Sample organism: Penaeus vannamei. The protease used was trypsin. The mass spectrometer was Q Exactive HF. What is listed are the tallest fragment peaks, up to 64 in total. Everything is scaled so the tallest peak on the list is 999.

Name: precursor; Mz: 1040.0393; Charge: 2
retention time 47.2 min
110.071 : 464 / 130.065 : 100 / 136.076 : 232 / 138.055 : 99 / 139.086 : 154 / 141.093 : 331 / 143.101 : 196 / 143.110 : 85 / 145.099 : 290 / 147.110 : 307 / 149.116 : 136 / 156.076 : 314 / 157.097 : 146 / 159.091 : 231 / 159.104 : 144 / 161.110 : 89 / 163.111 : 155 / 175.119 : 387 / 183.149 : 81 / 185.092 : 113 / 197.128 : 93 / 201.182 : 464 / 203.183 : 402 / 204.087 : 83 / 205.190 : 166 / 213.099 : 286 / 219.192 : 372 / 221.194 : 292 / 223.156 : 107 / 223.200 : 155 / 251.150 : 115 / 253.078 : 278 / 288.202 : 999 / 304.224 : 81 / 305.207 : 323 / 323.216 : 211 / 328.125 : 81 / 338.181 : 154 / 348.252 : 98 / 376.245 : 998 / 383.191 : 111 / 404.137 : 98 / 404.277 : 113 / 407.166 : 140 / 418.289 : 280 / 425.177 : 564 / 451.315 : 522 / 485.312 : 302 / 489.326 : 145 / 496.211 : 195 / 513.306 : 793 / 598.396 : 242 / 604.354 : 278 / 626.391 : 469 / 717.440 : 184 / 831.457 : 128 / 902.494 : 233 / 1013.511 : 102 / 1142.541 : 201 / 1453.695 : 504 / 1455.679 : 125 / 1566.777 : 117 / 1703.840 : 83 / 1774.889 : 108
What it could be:
1) (itraq8)-AHLPVN(deam)ESFGFTADLR - 0.75
Assigned peaks: 175.119 is y1 | 288.202 is y2 | 1013.511 is y9 | 1142.541 is y10 | 1453.695 is y13 | 1566.777 is y14 | 1703.840 is y15 | 376.245 is b1 | 513.306 is b2 | 626.391 is b3 | 348.252 is a1 | 485.312 is a2 | 598.396 is a3 | 110.071 is imm. H